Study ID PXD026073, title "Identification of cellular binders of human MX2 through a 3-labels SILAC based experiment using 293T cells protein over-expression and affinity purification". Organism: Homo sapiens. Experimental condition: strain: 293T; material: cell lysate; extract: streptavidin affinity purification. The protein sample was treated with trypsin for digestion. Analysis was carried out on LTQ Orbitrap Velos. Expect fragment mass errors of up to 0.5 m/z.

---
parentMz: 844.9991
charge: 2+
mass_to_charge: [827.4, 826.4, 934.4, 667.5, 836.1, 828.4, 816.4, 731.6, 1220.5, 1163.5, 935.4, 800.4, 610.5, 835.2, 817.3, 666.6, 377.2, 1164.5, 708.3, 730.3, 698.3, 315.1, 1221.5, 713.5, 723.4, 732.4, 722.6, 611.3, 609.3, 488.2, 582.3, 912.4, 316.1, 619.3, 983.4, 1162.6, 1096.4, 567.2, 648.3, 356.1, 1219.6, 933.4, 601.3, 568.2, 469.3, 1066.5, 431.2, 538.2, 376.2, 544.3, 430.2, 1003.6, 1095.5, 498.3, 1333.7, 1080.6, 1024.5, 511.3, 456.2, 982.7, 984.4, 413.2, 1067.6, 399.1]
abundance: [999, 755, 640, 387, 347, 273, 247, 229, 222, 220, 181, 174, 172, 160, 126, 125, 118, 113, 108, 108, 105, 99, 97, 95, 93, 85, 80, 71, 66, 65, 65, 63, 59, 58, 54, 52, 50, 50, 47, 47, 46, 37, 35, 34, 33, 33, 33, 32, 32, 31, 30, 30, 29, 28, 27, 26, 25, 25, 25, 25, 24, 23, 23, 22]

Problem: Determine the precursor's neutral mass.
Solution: Take the m/z, subtract 1.00728, multiply what remains by 2, and you get 1687.984 Da.

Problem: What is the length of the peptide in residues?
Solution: Peptide length = 15 residues.

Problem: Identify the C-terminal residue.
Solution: Arginine (R).

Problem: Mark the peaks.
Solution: 538.2 -> y4; 609.3 -> y5 +A; 708.3 -> y6 +V; 934.4 -> y8 +PE; 1066.5 -> y9 +K[Label:2H(4)]; 1163.5 -> y10 +P; 582.3 -> y10^2; 1220.5 -> y11 +G; 1333.7 -> y12 +L; 667.5 -> y12^2; 356.1 -> b3 +LLE; 469.3 -> b4 +L; 1080.6 -> b10; 498.3 -> a5; 836.1 -> precursor-H2O^2; 935.4 -> y8+i; 1067.6 -> y9+i; 1164.5 -> y10+i; 1221.5 -> y11+i

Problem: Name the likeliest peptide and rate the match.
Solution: LLELGPK[Label:2H(4)]PEVAQQTR[Label:13C(6)]
Match confidence: very strong

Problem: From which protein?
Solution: Coatomer subunit alpha (COPA, P53621), residues 1128 to 1142.

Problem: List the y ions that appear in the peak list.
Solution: y4, y5, y6, y8, y9, y10, y11 and y12.